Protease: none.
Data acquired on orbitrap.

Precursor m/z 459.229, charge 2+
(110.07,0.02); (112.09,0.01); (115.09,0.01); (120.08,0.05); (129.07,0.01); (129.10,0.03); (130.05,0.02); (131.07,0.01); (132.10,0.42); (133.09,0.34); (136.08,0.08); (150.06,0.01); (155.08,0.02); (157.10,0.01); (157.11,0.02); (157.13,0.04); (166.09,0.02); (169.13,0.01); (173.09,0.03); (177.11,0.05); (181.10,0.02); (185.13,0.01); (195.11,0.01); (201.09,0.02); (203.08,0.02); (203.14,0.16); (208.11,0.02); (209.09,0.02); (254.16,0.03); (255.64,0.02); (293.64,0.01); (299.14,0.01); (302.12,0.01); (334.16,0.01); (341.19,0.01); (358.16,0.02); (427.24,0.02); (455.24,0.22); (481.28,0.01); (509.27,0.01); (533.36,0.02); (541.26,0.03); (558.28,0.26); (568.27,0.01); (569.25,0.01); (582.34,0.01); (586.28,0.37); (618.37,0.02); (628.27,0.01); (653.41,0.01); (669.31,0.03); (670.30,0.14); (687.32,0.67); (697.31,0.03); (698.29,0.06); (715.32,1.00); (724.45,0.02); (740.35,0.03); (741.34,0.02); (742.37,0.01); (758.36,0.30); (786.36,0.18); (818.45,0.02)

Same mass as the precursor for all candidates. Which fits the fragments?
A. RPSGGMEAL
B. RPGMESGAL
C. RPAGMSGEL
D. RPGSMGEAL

Which one? A, RPSGGMEAL. Series b and y, matched ions: 10 for A, 6 for B, 3 for C and 8 for D.

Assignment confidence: high, 99%
Peak annotations:
* 132.10 = y1 +L
* 203.14 = y2 +A
* 254.16 = b2 +RP
* 341.19 = b3 +S
* 455.24 = b5 +GG
* 586.28 = b6 +M
* 293.64 = b6^2
* 715.32 = b7 +E
* 358.16 = b7^2
* 786.36 = b8 +A
* 185.13 = y2-H2O
* 568.27 = b6-H2O
* 569.25 = b6-NH3
* 697.31 = b7-H2O
* 698.29 = b7-NH3
* 427.24 = a5
* 558.28 = a6
* 687.32 = a7
* 758.36 = a8
* 173.09 = int EA-CO
* 201.09 = int EA
* 299.14 = int PSGG
* 112.09 = immonium R-NH3